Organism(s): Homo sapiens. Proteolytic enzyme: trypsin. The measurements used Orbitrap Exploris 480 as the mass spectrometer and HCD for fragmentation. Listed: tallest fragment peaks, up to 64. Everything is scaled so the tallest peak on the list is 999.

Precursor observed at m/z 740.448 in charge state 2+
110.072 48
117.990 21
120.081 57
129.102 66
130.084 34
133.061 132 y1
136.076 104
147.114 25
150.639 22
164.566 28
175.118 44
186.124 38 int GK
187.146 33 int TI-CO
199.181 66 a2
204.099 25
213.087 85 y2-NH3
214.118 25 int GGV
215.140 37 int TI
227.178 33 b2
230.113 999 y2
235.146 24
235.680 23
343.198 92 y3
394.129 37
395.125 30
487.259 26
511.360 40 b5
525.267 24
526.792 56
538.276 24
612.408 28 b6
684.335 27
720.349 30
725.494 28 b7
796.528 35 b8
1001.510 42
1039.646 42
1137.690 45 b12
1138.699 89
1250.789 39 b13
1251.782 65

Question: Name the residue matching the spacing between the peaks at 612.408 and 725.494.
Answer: The gap amounts to 113.086; the matching residue is leucine or isoleucine (L/I) at residue mass 113.084.

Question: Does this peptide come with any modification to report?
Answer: None.

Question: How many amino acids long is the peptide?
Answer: Residue count: 15.

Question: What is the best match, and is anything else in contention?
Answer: LLGKVTIAQGGVLPN
Estimated confidence: 0.99

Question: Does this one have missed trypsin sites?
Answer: 1 (after K4).

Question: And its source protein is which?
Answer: Histone H2A type 1-D (H2AC7, P20671), residues 97 to 111; number of other genes with the same peptide: 6.

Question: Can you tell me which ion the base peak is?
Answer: The ion at m/z 230.113 is y2, corresponding to the last 2 residues (PN), charge 1+.

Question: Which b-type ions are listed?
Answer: b2, b5, b6, b7, b8, b12 and b13.